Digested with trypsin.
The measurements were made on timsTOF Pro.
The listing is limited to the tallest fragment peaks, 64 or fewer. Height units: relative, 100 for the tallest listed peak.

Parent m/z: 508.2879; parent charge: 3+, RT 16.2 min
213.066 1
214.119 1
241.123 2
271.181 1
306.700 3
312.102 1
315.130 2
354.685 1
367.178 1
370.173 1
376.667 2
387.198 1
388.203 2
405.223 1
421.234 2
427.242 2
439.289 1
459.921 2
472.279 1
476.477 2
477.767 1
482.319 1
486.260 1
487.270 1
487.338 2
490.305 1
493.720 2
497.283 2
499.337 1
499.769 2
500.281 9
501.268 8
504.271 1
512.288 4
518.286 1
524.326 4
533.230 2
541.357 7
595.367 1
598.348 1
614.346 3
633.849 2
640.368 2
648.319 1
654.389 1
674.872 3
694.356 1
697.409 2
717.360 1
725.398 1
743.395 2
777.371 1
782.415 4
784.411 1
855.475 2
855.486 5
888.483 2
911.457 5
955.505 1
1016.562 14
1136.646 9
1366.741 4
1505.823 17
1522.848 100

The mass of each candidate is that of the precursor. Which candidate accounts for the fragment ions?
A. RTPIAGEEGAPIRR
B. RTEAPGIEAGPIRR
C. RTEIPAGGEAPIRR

The answer is RTEIPAGGEAPIRR, option C.

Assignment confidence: very high, 99%
Peaks accounted for: 271.18 (y4++) | 306.70 (y5++) | 315.13 (internal-AGGE) | 354.69 (b7-NH3++) | 370.17 (b3-NH3) | 387.20 (b3) | 500.28 (b4) | 512.29 (y10++) | 524.33 (y4-NH3) | 541.36 (y4) | 595.37 (y5-NH3) | 674.87 (b13++) | 725.40 (b7) | 782.42 (b8) | 855.48 (y8) | 911.46 (b9) | 1136.65 (y11) | 1366.74 (y13) | 1522.85 (precursor)